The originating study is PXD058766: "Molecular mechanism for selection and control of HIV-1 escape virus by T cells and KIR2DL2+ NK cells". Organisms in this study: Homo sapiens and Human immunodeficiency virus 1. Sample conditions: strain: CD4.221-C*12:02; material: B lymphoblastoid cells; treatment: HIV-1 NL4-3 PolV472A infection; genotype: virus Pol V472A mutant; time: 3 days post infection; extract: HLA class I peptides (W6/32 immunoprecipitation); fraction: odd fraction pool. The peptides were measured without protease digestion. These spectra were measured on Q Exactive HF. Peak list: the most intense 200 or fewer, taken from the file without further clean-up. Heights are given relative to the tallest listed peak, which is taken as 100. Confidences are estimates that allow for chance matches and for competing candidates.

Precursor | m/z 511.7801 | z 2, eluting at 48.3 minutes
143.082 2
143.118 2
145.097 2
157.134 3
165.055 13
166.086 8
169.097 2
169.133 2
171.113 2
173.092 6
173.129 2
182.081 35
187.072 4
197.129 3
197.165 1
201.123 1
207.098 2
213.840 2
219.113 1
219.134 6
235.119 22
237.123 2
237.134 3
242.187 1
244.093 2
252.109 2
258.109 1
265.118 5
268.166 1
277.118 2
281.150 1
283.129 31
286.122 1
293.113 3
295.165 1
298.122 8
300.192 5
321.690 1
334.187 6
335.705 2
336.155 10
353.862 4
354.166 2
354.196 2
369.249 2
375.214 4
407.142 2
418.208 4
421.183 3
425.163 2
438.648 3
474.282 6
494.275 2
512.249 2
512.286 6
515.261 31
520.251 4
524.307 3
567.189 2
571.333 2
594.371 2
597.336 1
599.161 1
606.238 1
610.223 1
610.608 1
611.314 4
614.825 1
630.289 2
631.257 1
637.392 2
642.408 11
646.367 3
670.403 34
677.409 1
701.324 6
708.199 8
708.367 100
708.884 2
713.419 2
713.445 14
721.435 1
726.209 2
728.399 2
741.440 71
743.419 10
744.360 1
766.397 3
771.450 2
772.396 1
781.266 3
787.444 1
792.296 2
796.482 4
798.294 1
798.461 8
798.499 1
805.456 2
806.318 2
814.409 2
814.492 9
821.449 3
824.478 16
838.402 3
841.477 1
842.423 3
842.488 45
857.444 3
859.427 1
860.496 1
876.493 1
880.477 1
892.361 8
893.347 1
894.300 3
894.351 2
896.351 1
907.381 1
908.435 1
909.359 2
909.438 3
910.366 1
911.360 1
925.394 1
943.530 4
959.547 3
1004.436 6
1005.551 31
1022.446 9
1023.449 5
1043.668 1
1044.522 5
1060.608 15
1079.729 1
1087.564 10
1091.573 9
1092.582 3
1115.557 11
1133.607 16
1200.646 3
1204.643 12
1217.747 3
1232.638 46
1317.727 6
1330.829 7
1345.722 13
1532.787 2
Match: AADQITKLY
Reliability: 90%
PTMs: none; Matched intensity: 5%; Bonds covered: 6 of 8; Protein: Succinate--CoA ligase [GDP-forming] subunit beta, mitochondrial (SUCLG2, Q96I99); Position in protein: 221-229; Measured neutral mass: 1021.546 Da; Residues the ladder does not order: T6-K7
Fragment ions: 143.082: b2, 182.081: y1, 258.109: b3, 295.165: y2, 524.307: y4, 637.392: y5, 728.399: b7, 841.477: b8, 880.477: y7
Looks chimeric with: FARVPVATY, charge 2, m/z 512.29; its peaks: 219.113: b2, 283.129: y2, 354.166: y3, 375.214: b3, 474.282: b4, 571.333: b5, 670.403: b6, 741.440: b7, 805.456: y7, 842.488: b8, 876.493: y8